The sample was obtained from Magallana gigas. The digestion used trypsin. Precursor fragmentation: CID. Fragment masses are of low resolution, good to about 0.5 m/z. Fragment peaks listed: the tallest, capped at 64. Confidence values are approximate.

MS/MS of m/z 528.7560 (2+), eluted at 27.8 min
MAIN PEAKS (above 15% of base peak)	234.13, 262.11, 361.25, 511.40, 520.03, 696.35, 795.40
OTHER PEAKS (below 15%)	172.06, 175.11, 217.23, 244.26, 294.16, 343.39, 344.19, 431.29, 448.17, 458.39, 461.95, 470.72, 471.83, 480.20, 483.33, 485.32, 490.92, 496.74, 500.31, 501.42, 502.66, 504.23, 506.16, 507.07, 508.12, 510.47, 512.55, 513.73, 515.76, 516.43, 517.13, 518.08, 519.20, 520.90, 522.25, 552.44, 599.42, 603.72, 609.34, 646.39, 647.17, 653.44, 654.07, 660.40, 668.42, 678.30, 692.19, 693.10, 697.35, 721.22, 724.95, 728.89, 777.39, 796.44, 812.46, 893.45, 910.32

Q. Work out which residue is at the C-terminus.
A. The residue is lysine (K).

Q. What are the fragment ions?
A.
294.16	y2
522.25	y4
609.34	y5
696.35	y6
795.40	y7
262.11	b2
361.25	b3
448.17	b4
910.32	b8
504.23	y4-H2O
678.30	y6-H2O
777.39	y7-H2O
244.26	b2-H2O
893.45	b8-NH3
234.13	a2
520.03	precursor-H2O++
697.35	y6 13C
796.44	y7 13C

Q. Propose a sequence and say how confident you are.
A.
1) NFVSSEVM(ox)K | almost certain, 99%

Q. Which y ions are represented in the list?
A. y2, y4, y5, y6 and y7.

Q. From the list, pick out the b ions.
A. b2, b3, b4 and b8.

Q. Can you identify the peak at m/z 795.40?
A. The peak at m/z 795.40 comes from y7, that is, the last 7 residues (VSSEVMK), charge 1+.

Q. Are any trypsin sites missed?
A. Missed sites: 0.